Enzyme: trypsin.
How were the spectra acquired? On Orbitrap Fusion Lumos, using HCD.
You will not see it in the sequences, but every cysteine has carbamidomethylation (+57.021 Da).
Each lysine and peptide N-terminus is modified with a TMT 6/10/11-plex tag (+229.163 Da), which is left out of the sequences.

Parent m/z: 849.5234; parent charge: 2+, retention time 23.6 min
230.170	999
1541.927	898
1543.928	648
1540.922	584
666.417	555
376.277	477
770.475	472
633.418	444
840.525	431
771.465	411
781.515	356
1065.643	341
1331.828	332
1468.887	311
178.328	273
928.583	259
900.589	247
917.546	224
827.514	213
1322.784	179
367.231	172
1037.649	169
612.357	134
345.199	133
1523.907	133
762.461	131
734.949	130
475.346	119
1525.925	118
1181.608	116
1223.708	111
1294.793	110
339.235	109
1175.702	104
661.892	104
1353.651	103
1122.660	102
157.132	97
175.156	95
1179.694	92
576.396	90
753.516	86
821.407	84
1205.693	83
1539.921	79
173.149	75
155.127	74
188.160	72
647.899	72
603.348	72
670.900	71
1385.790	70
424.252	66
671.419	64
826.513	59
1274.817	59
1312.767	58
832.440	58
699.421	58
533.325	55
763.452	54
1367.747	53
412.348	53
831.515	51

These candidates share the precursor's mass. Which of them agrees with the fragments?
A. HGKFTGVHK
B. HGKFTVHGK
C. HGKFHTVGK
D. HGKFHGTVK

Option D: HGKFHGTVK. Matched b and y ions: 12 for A, 12 for B, 15 for C and 20 for D.

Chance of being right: 0.99
Fragment annotation:
230.17: cleaved tag
339.24: a1
367.23: b1
376.28: y1
424.25: b2
475.35: y2
533.33: b5++
576.40: y3
603.35: b7-H2O++
612.36: b7++
633.42: y4
661.89: b8++
666.42: y8++
699.42: internal-GKFH
753.52: a3
770.48: y5
781.52: b3
840.53: p-H2O++
900.59: a4
917.55: y6
928.58: b4
1037.65: a5
1065.64: b5
1122.66: b6
1205.69: b7-H2O
1223.71: b7
1274.82: y7
1294.79: a8
1322.78: b8
1331.83: y8